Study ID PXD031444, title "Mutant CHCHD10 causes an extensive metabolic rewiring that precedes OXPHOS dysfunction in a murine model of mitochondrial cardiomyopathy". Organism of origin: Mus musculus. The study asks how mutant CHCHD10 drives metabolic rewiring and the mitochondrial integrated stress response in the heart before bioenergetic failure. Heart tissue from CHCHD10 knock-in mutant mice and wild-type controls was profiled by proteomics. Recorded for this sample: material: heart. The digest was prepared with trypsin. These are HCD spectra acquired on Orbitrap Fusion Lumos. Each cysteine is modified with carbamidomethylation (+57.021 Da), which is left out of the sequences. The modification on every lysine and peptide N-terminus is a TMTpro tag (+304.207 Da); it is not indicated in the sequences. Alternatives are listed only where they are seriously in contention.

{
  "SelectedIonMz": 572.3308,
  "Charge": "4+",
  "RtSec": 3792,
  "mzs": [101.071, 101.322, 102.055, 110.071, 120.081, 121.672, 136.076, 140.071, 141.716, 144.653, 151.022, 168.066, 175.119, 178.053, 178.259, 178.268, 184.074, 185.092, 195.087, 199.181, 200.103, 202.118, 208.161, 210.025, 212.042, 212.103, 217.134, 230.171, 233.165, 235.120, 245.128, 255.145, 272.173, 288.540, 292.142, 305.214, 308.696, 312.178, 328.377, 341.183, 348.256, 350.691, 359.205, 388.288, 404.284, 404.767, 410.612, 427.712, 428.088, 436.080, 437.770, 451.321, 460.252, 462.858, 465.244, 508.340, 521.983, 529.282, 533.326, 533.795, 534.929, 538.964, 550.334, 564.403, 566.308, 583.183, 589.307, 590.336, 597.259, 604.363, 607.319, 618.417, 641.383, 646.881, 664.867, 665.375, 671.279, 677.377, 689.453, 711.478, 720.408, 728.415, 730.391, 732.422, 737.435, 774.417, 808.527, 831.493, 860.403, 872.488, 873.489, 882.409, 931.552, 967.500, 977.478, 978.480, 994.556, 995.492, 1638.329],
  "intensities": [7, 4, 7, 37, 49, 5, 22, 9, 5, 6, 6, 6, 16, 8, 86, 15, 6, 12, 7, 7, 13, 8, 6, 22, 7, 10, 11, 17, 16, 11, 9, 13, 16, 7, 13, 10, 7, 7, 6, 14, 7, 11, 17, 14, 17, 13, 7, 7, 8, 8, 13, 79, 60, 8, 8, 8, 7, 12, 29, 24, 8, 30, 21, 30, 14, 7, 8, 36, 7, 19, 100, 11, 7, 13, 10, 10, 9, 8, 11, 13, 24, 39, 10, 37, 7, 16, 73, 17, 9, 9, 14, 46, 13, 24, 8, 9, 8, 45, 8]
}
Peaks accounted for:
175.119 y1
533.795 y7²⁺
590.336 y8²⁺
646.881 y9²⁺
728.415 y10²⁺
404.284 b1
533.326 b2
604.363 b3
732.422 b4
831.493 b5
994.556 b6
101.071 immonium Q
102.055 immonium E
136.076 immonium Y
305.214 whole tag
Interpretation: VEAQVYILSKEEGGR (confidence 0.99)
Monoisotopic mass: 2285.2876 Da | Mass error: +2.8 ppm | Bonds covered: 9 of 14 | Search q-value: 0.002 | Neutral mass: 2285.294 Da | Order not shown by the fragments: S9-G14